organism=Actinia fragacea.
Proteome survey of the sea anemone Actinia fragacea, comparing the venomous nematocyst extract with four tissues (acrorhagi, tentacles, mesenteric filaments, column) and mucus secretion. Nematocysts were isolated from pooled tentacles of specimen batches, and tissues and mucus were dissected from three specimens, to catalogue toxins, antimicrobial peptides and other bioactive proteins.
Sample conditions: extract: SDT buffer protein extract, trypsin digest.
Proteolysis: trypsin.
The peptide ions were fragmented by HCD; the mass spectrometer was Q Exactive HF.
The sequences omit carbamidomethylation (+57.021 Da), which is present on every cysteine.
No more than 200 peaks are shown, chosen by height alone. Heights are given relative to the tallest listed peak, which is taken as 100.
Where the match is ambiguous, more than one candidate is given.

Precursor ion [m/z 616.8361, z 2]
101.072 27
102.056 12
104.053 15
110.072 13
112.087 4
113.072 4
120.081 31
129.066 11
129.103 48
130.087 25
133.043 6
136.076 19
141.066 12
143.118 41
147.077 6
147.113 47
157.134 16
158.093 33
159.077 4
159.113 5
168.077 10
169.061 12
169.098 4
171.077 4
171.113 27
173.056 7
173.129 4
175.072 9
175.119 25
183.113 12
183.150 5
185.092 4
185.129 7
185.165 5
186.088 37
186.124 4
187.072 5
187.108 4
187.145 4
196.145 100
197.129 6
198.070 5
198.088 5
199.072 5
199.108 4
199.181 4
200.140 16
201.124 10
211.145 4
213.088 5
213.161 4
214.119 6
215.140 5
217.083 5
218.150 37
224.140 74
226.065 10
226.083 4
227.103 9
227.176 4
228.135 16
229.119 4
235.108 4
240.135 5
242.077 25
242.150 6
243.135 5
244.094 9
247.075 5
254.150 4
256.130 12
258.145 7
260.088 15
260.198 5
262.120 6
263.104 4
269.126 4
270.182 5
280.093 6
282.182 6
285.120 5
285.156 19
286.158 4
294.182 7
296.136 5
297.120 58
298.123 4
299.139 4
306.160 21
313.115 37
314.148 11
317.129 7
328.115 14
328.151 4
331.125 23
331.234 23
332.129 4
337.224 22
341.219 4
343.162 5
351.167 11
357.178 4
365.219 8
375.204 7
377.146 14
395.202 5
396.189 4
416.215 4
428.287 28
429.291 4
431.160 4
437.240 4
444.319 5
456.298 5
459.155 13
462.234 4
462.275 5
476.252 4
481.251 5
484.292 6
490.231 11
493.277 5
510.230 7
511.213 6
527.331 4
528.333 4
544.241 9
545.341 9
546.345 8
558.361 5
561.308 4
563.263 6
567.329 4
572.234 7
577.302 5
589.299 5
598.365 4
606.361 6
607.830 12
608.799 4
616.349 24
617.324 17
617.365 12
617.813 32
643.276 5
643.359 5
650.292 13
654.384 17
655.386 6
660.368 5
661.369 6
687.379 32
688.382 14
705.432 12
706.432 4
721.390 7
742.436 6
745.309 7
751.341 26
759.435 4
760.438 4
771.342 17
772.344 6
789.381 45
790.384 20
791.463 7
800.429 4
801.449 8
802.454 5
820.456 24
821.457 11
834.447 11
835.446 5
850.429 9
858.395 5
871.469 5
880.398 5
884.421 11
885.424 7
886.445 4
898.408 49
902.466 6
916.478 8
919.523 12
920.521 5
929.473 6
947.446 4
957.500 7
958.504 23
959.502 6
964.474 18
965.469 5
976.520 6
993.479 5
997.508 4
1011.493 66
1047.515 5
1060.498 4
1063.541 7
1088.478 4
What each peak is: y1 (147.11) | y2 (218.15) | y3 (331.23) | y4 (444.32) | y5 (558.36) | y6 (705.43) | y7 (820.46) | y8 (919.52) | b2 (186.09) | b3 (314.15) | y1-H2O (129.10) | y1-NH3 (130.09) | y2-H2O (200.14) | y2-NH3 (201.12) | b2-H2O (168.08) | b2-NH3 (169.06) | b3-H2O (296.14) | b3-NH3 (297.12) | b4-H2O (395.20) | b4-NH3 (396.19) | b5-H2O (510.23) | b5-NH3 (511.21) | b7-H2O (771.34) | b8-H2O (884.42) | b9-H2O (997.51) | a1 (101.07) | a2 (158.09) | precursor-H2O++ (607.83) | internal-GQV (285.16) | internal-NII (341.22) | internal-QVD (343.16) | internal-FNI (375.20) | internal-DFN (377.15) | internal-QVDF (490.23) | imm F (120.08) | internal-GQV iso1 (286.16) | b3-NH3 iso1 (298.12) | y6 iso1 (706.43) | b7-H2O iso1 (772.34) | y7 iso1 (821.46) | b8-H2O iso1 (885.42) | y8 iso1 (920.52)
Match: QGQVDFNIIAK [very high, 99%]
Modified residues: none | Elemental formula: C55H89N15O17 | Mass error: +1.3 ppm | Share of listed intensity explained: 28% | Bonds covered: 9 of 10 | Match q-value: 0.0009 | From protein: Adenosine deaminase (LOC116293184, A0A6P8HN78) | Residues whose order the peaks leave open: Q1-G2